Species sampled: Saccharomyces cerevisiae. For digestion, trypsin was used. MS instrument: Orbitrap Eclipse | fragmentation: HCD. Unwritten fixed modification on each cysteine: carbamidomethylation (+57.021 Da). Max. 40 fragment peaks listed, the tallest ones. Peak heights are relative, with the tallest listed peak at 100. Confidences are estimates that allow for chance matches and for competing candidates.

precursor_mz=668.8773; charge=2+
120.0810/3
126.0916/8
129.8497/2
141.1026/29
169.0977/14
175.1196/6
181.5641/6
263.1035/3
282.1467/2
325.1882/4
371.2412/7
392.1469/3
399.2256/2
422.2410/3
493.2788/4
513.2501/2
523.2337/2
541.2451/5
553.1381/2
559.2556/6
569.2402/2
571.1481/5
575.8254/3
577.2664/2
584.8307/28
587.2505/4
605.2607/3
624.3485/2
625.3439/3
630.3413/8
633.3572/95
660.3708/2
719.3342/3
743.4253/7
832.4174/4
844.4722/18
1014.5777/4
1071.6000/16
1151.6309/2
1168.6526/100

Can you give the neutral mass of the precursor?
Result 1335.740 Da; calc: (m/z − 1.00728) × 2.

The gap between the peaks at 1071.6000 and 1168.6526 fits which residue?
The residue mass of proline (P) is 97.0528, which matches the gap of 97.0526.

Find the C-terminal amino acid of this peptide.
Arginine, R.

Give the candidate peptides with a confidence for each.
APPGK(ac)TICVPVR
ID confidence: 99%

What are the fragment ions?
y10 = 1168.6526, y11^2+ = 633.3572, a2 = 141.1026, y10^2+ = 584.8307, y7 = 844.4722, y9 = 1071.6000, b2 = 169.0977, imm. K(ac)-17 = 126.0916, y5 = 630.3413, y3 = 371.2412, y6 = 743.4253, y1 = 175.1196, y8 = 1014.5777, b5 = 493.2788, internal-PGK(ac) = 325.1882, y10-18^2+ = 575.8254, internal-PPGK(ac) = 422.2410, y11-18^2+ = 624.3485, y10-17 = 1151.6309

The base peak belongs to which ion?
m/z 1168.6526: y10, the last 10 residues (PGKTICVPVR), charge 1+.

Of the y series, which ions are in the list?
y1, y3, y5, y6, y7, y8, y9, y10 and y11.

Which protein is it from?
Vacuolar transporter chaperone complex subunit 4 (VTC4, P47075), residues 607 to 618.